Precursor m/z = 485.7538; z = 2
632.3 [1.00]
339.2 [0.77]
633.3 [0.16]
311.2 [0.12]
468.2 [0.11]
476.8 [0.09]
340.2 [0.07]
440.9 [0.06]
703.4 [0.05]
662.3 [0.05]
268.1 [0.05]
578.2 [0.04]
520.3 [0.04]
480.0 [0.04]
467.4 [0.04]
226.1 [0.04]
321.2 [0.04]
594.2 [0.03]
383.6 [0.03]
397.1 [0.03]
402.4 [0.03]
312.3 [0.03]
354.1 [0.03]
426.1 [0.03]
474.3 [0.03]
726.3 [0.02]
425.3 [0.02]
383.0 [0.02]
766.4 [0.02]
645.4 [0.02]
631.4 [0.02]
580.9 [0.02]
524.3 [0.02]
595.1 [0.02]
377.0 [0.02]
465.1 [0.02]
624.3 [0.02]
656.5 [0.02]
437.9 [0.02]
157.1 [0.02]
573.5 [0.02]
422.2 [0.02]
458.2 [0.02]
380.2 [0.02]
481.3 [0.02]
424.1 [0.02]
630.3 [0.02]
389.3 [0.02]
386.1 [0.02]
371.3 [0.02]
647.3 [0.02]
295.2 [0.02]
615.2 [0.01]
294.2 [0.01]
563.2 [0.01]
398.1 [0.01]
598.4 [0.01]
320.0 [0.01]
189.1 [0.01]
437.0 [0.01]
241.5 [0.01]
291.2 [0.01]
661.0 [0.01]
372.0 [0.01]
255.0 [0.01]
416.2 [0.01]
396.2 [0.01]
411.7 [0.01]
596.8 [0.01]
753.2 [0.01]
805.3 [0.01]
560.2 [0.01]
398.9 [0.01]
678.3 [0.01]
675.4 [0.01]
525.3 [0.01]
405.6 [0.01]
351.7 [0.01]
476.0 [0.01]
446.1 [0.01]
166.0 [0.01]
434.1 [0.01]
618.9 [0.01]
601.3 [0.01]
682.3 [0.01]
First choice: GPLAPGTGGPF
Probability correct: 0.98
Could also be: n/a
Chemical formula: C45H67N11O13; Precursor mass error: +1.1 ppm; Share of listed intensity explained: 55%; Protein: IgGFc-binding protein (FCGBP, Q9Y6R7); Protein's organism: Homo sapiens
Fragment assignments:
y7: 632.3
b4: 339.2
a4: 311.2
precursor-H2O++: 476.8
y8: 703.4
b3: 268.1
b4-H2O: 321.2
b7: 594.2

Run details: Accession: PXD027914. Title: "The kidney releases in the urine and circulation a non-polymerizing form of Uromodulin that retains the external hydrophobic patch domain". organism=Homo sapiens. Experimental condition: method: Orbitrap Fusion Lumos, chymotrypsin digest, CID. enzyme=chymotrypsin. Fragmentation was done with CID. The fragment scans are low resolution (about ±0.5 m/z).